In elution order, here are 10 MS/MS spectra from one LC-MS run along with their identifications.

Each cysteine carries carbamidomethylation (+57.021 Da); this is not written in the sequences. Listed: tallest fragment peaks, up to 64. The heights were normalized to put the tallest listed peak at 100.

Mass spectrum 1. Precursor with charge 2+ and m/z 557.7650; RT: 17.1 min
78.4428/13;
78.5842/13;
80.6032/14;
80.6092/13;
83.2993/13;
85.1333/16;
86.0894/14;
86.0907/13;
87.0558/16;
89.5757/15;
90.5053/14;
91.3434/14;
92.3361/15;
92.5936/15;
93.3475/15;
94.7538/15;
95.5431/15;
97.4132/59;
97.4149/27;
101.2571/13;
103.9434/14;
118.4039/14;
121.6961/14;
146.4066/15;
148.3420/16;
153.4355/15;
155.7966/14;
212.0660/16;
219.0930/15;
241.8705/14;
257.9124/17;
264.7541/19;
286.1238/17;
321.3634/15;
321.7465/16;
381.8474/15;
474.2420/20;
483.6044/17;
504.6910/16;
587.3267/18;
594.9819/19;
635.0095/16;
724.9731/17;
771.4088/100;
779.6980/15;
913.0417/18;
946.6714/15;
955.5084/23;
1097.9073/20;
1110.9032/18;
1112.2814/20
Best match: NNDPSLQGNR
Estimated confidence: fairly confident, 90%
Bond coverage: 3 of 9
Peak identities:
78.4428/13 <?>;
78.5842/13 <?>;
80.6032/14 <?>;
80.6092/13 <?>;
83.2993/13 <?>;
85.1333/16 <?>;
86.0894/14 <?>;
86.0907/13 <?>;
87.0558/16 <a1>;
89.5757/15 <?>;
90.5053/14 <?>;
91.3434/14 <?>;
92.3361/15 <?>;
92.5936/15 <?>;
93.3475/15 <?>;
94.7538/15 <?>;
95.5431/15 <?>;
97.4132/59 <?>;
97.4149/27 <?>;
101.2571/13 <?>;
103.9434/14 <?>;
118.4039/14 <?>;
121.6961/14 <?>;
146.4066/15 <?>;
148.3420/16 <?>;
153.4355/15 <?>;
155.7966/14 <?>;
212.0660/16 <b2-NH3>;
219.0930/15 <?>;
241.8705/14 <?>;
257.9124/17 <?>;
264.7541/19 <?>;
286.1238/17 <?>;
321.3634/15 <?>;
321.7465/16 <?>;
381.8474/15 <?>;
474.2420/20 <y4>;
483.6044/17 <?>;
504.6910/16 <?>;
587.3267/18 <y5>;
594.9819/19 <?>;
635.0095/16 <?>;
724.9731/17 <?>;
771.4088/100 <y7>;
779.6980/15 <?>;
913.0417/18 <?>;
946.6714/15 <?>;
955.5084/23 <?>;
1097.9073/20 <?>;
1110.9032/18 <?>;
1112.2814/20 <?>

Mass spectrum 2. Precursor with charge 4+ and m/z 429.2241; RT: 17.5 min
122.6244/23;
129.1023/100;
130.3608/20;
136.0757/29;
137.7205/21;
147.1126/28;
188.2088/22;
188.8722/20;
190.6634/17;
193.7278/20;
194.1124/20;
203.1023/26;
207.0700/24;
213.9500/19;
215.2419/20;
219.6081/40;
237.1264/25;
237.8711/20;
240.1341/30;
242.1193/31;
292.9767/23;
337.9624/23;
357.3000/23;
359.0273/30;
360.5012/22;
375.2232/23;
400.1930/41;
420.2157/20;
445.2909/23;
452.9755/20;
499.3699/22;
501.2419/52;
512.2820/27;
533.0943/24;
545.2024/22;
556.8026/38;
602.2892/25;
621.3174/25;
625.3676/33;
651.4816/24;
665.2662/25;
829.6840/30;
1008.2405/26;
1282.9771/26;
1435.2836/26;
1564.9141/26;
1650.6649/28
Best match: RENTTTEKEIHVEK
Estimated confidence: confident, 99%
Bond coverage: 7 of 13
Peak identities:
122.6244/23 <?>;
129.1023/100 <y1-H2O>;
130.3608/20 <?>;
136.0757/29 <?>;
137.7205/21 <?>;
147.1126/28 <y1>;
188.2088/22 <?>;
188.8722/20 <?>;
190.6634/17 <?>;
193.7278/20 <?>;
194.1124/20 <?>;
203.1023/26 <?>;
207.0700/24 <?>;
213.9500/19 <?>;
215.2419/20 <?>;
219.6081/40 <?>;
237.1264/25 <?>;
237.8711/20 <?>;
240.1341/30 <?>;
242.1193/31 <b4-H2O(2+)>;
292.9767/23 <?>;
337.9624/23 <?>;
357.3000/23 <?>;
359.0273/30 <?>;
360.5012/22 <?>;
375.2232/23 <y3>;
400.1930/41 <b3>;
420.2157/20 <?>;
445.2909/23 <?>;
452.9755/20 <?>;
499.3699/22 <?>;
501.2419/52 <b4>;
512.2820/27 <y4>;
533.0943/24 <?>;
545.2024/22 <?>;
556.8026/38 <y9(2+)>;
602.2892/25 <b5>;
621.3174/25 <?>;
625.3676/33 <y5>;
651.4816/24 <?>;
665.2662/25 <?>;
829.6840/30 <?>;
1008.2405/26 <?>;
1282.9771/26 <?>;
1435.2836/26 <?>;
1564.9141/26 <?>;
1650.6649/28 <?>

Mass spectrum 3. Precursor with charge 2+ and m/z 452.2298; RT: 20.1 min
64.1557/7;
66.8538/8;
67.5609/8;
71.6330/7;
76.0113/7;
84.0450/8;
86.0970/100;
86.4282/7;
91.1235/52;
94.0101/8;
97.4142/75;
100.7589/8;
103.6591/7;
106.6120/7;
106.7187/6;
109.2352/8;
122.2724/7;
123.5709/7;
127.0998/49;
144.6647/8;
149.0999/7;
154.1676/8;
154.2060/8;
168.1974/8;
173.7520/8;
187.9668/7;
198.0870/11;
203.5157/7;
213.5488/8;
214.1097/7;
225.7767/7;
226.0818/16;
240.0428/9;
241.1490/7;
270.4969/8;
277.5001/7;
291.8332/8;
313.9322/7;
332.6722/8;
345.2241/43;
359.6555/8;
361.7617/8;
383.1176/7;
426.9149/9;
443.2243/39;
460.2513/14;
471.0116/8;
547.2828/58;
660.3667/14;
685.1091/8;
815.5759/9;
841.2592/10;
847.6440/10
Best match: QDISDVAR
Estimated confidence: confident, 99%
Bond coverage: 4 of 7; Taxon: Glycine max
Peak identities:
64.1557/7 <?>;
66.8538/8 <?>;
67.5609/8 <?>;
71.6330/7 <?>;
76.0113/7 <?>;
84.0450/8 <imm. Q-NH3>;
86.0970/100 <imm. L/I>;
86.4282/7 <?>;
91.1235/52 <?>;
94.0101/8 <?>;
97.4142/75 <?>;
100.7589/8 <?>;
103.6591/7 <?>;
106.6120/7 <?>;
106.7187/6 <?>;
109.2352/8 <?>;
122.2724/7 <?>;
123.5709/7 <?>;
127.0998/49 <?>;
144.6647/8 <?>;
149.0999/7 <?>;
154.1676/8 <?>;
154.2060/8 <?>;
168.1974/8 <?>;
173.7520/8 <?>;
187.9668/7 <?>;
198.0870/11 <?>;
203.5157/7 <?>;
213.5488/8 <?>;
214.1097/7 <?>;
225.7767/7 <?>;
226.0818/16 <b2-H2O>;
240.0428/9 <?>;
241.1490/7 <?>;
270.4969/8 <?>;
277.5001/7 <?>;
291.8332/8 <?>;
313.9322/7 <?>;
332.6722/8 <?>;
345.2241/43 <y3>;
359.6555/8 <?>;
361.7617/8 <?>;
383.1176/7 <?>;
426.9149/9 <?>;
443.2243/39 <parent-H2O(2+)>;
460.2513/14 <y4>;
471.0116/8 <?>;
547.2828/58 <y5>;
660.3667/14 <y6>;
685.1091/8 <?>;
815.5759/9 <?>;
841.2592/10 <?>;
847.6440/10 <?>

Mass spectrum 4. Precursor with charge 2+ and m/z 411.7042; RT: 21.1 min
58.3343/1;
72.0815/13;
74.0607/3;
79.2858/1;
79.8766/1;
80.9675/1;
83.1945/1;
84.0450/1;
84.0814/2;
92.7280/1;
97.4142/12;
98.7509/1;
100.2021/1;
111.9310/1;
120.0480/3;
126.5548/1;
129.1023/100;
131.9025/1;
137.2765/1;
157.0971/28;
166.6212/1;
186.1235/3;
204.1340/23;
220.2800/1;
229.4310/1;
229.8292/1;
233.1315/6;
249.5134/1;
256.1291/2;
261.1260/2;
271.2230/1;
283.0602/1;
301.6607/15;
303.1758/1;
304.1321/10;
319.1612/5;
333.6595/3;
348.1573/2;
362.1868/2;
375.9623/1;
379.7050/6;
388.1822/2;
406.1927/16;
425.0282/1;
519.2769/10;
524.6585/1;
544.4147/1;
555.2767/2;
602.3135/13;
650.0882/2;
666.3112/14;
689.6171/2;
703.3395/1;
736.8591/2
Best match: GVM[Oxidation]LSDGK
Estimated confidence: confident, 99%
Bond coverage: 5 of 7
Peak identities:
58.3343/1 <?>;
72.0815/13 <imm. V>;
74.0607/3 <?>;
79.2858/1 <?>;
79.8766/1 <?>;
80.9675/1 <?>;
83.1945/1 <?>;
84.0450/1 <?>;
84.0814/2 <imm. K-NH3>;
92.7280/1 <?>;
97.4142/12 <?>;
98.7509/1 <?>;
100.2021/1 <?>;
111.9310/1 <?>;
120.0480/3 <?>;
126.5548/1 <?>;
129.1023/100 <a2>;
131.9025/1 <?>;
137.2765/1 <?>;
157.0971/28 <b2>;
166.6212/1 <?>;
186.1235/3 <y2-H2O>;
204.1340/23 <y2>;
220.2800/1 <?>;
229.4310/1 <?>;
229.8292/1 <?>;
233.1315/6 <internal M[Oxidation]L-CO>;
249.5134/1 <?>;
256.1291/2 <?>;
261.1260/2 <internal M[Oxidation]L>;
271.2230/1 <?>;
283.0602/1 <?>;
301.6607/15 <y6-CH4SO(2+)>;
303.1758/1 <?>;
304.1321/10 <b3>;
319.1612/5 <y3>;
333.6595/3 <y6(2+)>;
348.1573/2 <internal M[Oxidation]LS>;
362.1868/2 <?>;
375.9623/1 <?>;
379.7050/6 <parent-CH4SO(2+)>;
388.1822/2 <y4-H2O>;
406.1927/16 <y4>;
425.0282/1 <?>;
519.2769/10 <y5>;
524.6585/1 <?>;
544.4147/1 <?>;
555.2767/2 <b6-CH4SO>;
602.3135/13 <y6-CH4SO>;
650.0882/2 <?>;
666.3112/14 <y6>;
689.6171/2 <?>;
703.3395/1 <?>;
736.8591/2 <?>

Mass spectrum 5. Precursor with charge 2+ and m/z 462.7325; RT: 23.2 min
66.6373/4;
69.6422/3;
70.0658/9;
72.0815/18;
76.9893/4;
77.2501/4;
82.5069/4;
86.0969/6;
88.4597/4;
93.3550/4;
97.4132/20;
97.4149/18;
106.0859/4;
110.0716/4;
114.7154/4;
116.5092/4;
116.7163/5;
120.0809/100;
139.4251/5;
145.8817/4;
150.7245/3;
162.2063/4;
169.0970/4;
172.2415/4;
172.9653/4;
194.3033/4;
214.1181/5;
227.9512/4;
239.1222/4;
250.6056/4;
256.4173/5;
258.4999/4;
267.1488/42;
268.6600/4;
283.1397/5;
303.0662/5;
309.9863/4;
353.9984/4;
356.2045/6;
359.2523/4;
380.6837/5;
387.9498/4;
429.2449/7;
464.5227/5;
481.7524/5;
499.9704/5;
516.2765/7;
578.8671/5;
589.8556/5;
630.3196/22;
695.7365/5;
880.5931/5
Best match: FFNSPNAK
Estimated confidence: fairly confident, 90%
Bond coverage: 3 of 7
Peak identities:
66.6373/4 <?>;
69.6422/3 <?>;
70.0658/9 <imm. P>;
72.0815/18 <?>;
76.9893/4 <?>;
77.2501/4 <?>;
82.5069/4 <?>;
86.0969/6 <?>;
88.4597/4 <?>;
93.3550/4 <?>;
97.4132/20 <?>;
97.4149/18 <?>;
106.0859/4 <?>;
110.0716/4 <?>;
114.7154/4 <?>;
116.5092/4 <?>;
116.7163/5 <?>;
120.0809/100 <imm. F>;
139.4251/5 <?>;
145.8817/4 <?>;
150.7245/3 <?>;
162.2063/4 <?>;
169.0970/4 <?>;
172.2415/4 <?>;
172.9653/4 <?>;
194.3033/4 <?>;
214.1181/5 <?>;
227.9512/4 <?>;
239.1222/4 <?>;
250.6056/4 <?>;
256.4173/5 <?>;
258.4999/4 <?>;
267.1488/42 <a2>;
268.6600/4 <?>;
283.1397/5 <internal PNA>;
303.0662/5 <?>;
309.9863/4 <?>;
353.9984/4 <?>;
356.2045/6 <?>;
359.2523/4 <?>;
380.6837/5 <y7-NH3(2+)>;
387.9498/4 <?>;
429.2449/7 <y4>;
464.5227/5 <?>;
481.7524/5 <?>;
499.9704/5 <?>;
516.2765/7 <y5>;
578.8671/5 <?>;
589.8556/5 <?>;
630.3196/22 <y6>;
695.7365/5 <?>;
880.5931/5 <?>

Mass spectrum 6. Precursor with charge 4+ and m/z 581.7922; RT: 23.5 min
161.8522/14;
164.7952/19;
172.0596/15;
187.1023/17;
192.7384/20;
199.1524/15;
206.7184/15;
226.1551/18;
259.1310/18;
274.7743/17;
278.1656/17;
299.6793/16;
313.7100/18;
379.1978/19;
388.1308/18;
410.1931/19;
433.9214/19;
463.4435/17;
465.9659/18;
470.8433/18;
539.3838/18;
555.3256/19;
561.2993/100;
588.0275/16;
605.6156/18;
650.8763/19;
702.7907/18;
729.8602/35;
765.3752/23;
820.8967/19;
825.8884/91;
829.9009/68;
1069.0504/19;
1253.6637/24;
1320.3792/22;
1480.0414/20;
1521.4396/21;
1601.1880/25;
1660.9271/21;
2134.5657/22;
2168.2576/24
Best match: KPSQPQEAEERPSEGIGETVR
Estimated confidence: fairly confident, 90%
Bond coverage: 6 of 20
Peak identities:
161.8522/14 <?>;
164.7952/19 <?>;
172.0596/15 <?>;
187.1023/17 <?>;
192.7384/20 <?>;
199.1524/15 <?>;
206.7184/15 <?>;
226.1551/18 <b2>;
259.1310/18 <?>;
274.7743/17 <?>;
278.1656/17 <?>;
299.6793/16 <?>;
313.7100/18 <?>;
379.1978/19 <?>;
388.1308/18 <?>;
410.1931/19 <?>;
433.9214/19 <?>;
463.4435/17 <?>;
465.9659/18 <?>;
470.8433/18 <?>;
539.3838/18 <?>;
555.3256/19 <?>;
561.2993/100 <y5>;
588.0275/16 <?>;
605.6156/18 <?>;
650.8763/19 <?>;
702.7907/18 <?>;
729.8602/35 <y13(2+)>;
765.3752/23 <y14(2+)>;
820.8967/19 <y15-H2O(2+)>;
825.8884/91 <b15(2+)>;
829.9009/68 <y15(2+)>;
1069.0504/19 <?>;
1253.6637/24 <?>;
1320.3792/22 <?>;
1480.0414/20 <?>;
1521.4396/21 <?>;
1601.1880/25 <?>;
1660.9271/21 <?>;
2134.5657/22 <?>;
2168.2576/24 <?>

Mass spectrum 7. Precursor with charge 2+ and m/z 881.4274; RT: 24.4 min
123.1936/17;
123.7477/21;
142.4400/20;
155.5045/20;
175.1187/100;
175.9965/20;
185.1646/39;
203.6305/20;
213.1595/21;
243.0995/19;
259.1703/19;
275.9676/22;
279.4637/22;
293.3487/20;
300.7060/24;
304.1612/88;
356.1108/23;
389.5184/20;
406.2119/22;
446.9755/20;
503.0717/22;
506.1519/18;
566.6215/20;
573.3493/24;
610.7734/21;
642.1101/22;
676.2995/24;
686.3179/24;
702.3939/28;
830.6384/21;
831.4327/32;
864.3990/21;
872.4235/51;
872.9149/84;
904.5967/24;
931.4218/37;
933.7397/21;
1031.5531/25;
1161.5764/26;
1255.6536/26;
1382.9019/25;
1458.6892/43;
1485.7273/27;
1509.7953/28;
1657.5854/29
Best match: VLFGREEGQQQGEER
Estimated confidence: fairly confident, 90%
Bond coverage: 6 of 14
Peak identities:
123.1936/17 <?>;
123.7477/21 <?>;
142.4400/20 <?>;
155.5045/20 <?>;
175.1187/100 <y1>;
175.9965/20 <?>;
185.1646/39 <a2>;
203.6305/20 <?>;
213.1595/21 <b2>;
243.0995/19 <?>;
259.1703/19 <?>;
275.9676/22 <?>;
279.4637/22 <?>;
293.3487/20 <?>;
300.7060/24 <?>;
304.1612/88 <y2>;
356.1108/23 <?>;
389.5184/20 <?>;
406.2119/22 <?>;
446.9755/20 <?>;
503.0717/22 <?>;
506.1519/18 <?>;
566.6215/20 <?>;
573.3493/24 <b5>;
610.7734/21 <?>;
642.1101/22 <?>;
676.2995/24 <?>;
686.3179/24 <?>;
702.3939/28 <b6>;
830.6384/21 <?>;
831.4327/32 <b7>;
864.3990/21 <?>;
872.4235/51 <parent-H2O(2+)>;
872.9149/84 <parent-NH3(2+)>;
904.5967/24 <?>;
931.4218/37 <y8>;
933.7397/21 <?>;
1031.5531/25 <?>;
1161.5764/26 <?>;
1255.6536/26 <?>;
1382.9019/25 <?>;
1458.6892/43 <b13>;
1485.7273/27 <?>;
1509.7953/28 <?>;
1657.5854/29 <?>

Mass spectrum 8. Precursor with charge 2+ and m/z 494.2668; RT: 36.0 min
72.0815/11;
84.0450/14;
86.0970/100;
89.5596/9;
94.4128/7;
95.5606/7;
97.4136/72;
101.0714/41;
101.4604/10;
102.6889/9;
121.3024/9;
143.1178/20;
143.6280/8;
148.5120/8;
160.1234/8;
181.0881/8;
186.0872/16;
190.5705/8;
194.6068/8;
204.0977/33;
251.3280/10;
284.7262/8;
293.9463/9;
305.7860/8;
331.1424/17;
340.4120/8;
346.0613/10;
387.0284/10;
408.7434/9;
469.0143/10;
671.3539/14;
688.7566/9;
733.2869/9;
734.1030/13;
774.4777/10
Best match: VACGIIGLQG
Estimated confidence: fairly confident, 90%
Bond coverage: 3 of 9
Peak identities:
72.0815/11 <imm. V>;
84.0450/14 <imm. Q-NH3>;
86.0970/100 <imm. L/I>;
89.5596/9 <?>;
94.4128/7 <?>;
95.5606/7 <?>;
97.4136/72 <?>;
101.0714/41 <imm. Q>;
101.4604/10 <?>;
102.6889/9 <?>;
121.3024/9 <?>;
143.1178/20 <a2>;
143.6280/8 <?>;
148.5120/8 <?>;
160.1234/8 <?>;
181.0881/8 <?>;
186.0872/16 <y2-H2O>;
190.5705/8 <?>;
194.6068/8 <?>;
204.0977/33 <y2>;
251.3280/10 <?>;
284.7262/8 <?>;
293.9463/9 <?>;
305.7860/8 <?>;
331.1424/17 <b3>;
340.4120/8 <?>;
346.0613/10 <?>;
387.0284/10 <?>;
408.7434/9 <?>;
469.0143/10 <?>;
671.3539/14 <b7>;
688.7566/9 <?>;
733.2869/9 <?>;
734.1030/13 <?>;
774.4777/10 <?>

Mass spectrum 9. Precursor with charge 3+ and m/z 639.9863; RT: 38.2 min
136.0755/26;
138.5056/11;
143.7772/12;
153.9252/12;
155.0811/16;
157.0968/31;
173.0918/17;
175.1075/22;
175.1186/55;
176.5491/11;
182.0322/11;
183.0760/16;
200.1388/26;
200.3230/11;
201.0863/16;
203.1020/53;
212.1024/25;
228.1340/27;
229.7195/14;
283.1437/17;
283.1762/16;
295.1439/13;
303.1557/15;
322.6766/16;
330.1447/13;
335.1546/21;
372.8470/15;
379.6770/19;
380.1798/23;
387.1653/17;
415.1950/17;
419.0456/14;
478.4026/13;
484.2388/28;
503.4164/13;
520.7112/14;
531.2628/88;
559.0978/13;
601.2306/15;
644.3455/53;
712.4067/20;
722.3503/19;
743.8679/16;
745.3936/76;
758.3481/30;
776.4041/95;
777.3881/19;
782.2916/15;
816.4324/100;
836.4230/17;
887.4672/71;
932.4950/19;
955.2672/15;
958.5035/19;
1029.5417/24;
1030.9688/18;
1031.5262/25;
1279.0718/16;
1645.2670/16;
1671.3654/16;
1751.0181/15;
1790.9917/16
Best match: TTPGGVAASM[Oxidation]AAAATLNQNR
Estimated confidence: fairly confident, 85%
Other possibilities: something unlisted (doubtful, 15%)
Bond coverage: 9 of 19; Taxon: Glycine max
Peak identities:
136.0755/26 <?>;
138.5056/11 <?>;
143.7772/12 <?>;
153.9252/12 <?>;
155.0811/16 <?>;
157.0968/31 <?>;
173.0918/17 <?>;
175.1075/22 <a2>;
175.1186/55 <y1>;
176.5491/11 <?>;
182.0322/11 <?>;
183.0760/16 <?>;
200.1388/26 <?>;
200.3230/11 <?>;
201.0863/16 <?>;
203.1020/53 <b2>;
212.1024/25 <internal PGG>;
228.1340/27 <internal GVA>;
229.7195/14 <?>;
283.1437/17 <?>;
283.1762/16 <?>;
295.1439/13 <?>;
303.1557/15 <?>;
322.6766/16 <y5(2+)>;
330.1447/13 <?>;
335.1546/21 <?>;
372.8470/15 <?>;
379.6770/19 <?>;
380.1798/23 <?>;
387.1653/17 <?>;
415.1950/17 <?>;
419.0456/14 <?>;
478.4026/13 <?>;
484.2388/28 <?>;
503.4164/13 <?>;
520.7112/14 <?>;
531.2628/88 <y4>;
559.0978/13 <?>;
601.2306/15 <?>;
644.3455/53 <y5>;
712.4067/20 <?>;
722.3503/19 <?>;
743.8679/16 <y15-H2O(2+)>;
745.3936/76 <y6>;
758.3481/30 <?>;
776.4041/95 <?>;
777.3881/19 <?>;
782.2916/15 <?>;
816.4324/100 <y7>;
836.4230/17 <?>;
887.4672/71 <y8>;
932.4950/19 <?>;
955.2672/15 <?>;
958.5035/19 <y9>;
1029.5417/24 <y10>;
1030.9688/18 <?>;
1031.5262/25 <?>;
1279.0718/16 <?>;
1645.2670/16 <?>;
1671.3654/16 <?>;
1751.0181/15 <?>;
1790.9917/16 <?>

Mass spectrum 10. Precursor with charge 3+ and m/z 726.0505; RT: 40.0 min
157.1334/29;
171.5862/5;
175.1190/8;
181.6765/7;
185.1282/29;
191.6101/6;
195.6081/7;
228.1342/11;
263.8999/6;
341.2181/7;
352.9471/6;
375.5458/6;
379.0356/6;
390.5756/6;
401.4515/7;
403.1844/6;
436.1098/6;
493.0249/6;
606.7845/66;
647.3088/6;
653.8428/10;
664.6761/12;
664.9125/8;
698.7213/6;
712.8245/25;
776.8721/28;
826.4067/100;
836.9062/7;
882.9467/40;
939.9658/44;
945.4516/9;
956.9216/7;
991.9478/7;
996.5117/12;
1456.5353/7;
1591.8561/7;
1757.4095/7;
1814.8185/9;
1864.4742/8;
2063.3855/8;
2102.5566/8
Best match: ALINLVKPDDRDPYYLDR
Estimated confidence: fairly confident, 90%
Bond coverage: 8 of 17
Peak identities:
157.1334/29 <a2>;
171.5862/5 <?>;
175.1190/8 <y1>;
181.6765/7 <?>;
185.1282/29 <b2>;
191.6101/6 <?>;
195.6081/7 <?>;
228.1342/11 <internal IN>;
263.8999/6 <?>;
341.2181/7 <internal LIN>;
352.9471/6 <?>;
375.5458/6 <?>;
379.0356/6 <?>;
390.5756/6 <?>;
401.4515/7 <?>;
403.1844/6 <?>;
436.1098/6 <?>;
493.0249/6 <?>;
606.7845/66 <y9(2+)>;
647.3088/6 <?>;
653.8428/10 <?>;
664.6761/12 <y16(3+)>;
664.9125/8 <?>;
698.7213/6 <?>;
712.8245/25 <y11(2+)>;
776.8721/28 <y12(2+)>;
826.4067/100 <y6>;
836.9062/7 <?>;
882.9467/40 <y14(2+)>;
939.9658/44 <y15(2+)>;
945.4516/9 <?>;
956.9216/7 <?>;
991.9478/7 <?>;
996.5117/12 <y16(2+)>;
1456.5353/7 <?>;
1591.8561/7 <?>;
1757.4095/7 <?>;
1814.8185/9 <?>;
1864.4742/8 <?>;
2063.3855/8 <?>;
2102.5566/8 <?>

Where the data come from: This one is from Glycine max. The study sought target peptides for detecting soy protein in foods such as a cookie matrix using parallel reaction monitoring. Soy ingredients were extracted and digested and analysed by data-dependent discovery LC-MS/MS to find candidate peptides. Conditions of this sample: material: seed (soy ingredient); extract: Tris-HCl urea DTT PVPP buffer, tryptic digest. Digestion: trypsin. Instrument used: Q Exactive. Fragmentation used: HCD.